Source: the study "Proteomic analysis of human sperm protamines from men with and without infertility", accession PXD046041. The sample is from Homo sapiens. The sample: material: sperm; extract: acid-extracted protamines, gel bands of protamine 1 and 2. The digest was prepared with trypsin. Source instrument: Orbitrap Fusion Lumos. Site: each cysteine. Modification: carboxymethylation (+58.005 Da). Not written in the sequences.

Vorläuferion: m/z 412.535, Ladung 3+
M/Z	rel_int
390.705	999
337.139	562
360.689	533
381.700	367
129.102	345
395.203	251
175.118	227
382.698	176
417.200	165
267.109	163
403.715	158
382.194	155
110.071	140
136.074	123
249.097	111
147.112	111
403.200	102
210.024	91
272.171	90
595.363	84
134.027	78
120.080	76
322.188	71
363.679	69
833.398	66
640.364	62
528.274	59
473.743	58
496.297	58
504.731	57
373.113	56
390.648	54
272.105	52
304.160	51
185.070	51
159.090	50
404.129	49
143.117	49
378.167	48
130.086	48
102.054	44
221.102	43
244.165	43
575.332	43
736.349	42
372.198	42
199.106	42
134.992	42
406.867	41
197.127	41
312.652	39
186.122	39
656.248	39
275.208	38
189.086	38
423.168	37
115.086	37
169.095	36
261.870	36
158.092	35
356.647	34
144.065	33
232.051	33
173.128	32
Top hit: CKIPCNWKK
Confidence: fairly high
PTMs: only the fixed ones
Elemental formula: C54H86N14O15S2
Share of listed intensity explained: 18%
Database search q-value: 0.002
Source protein: Pleiotrophin (PTN, P21246)
Order not fixed by the main ion series: C1-K2, N6-W7
Fragment annotation: {"y1-H2O": 129.10, "y6 2+": 417.20, "y1": 147.11, "b3": 403.20, "a1": 134.03, "y6": 833.40, "y7 2+": 473.74, "b2-H2O": 272.11, "immonium W": 159.09, "y1-NH3": 130.09, "y4": 575.33, "y5": 736.35, "precursor-NH3 3+": 406.87, "y2": 275.21}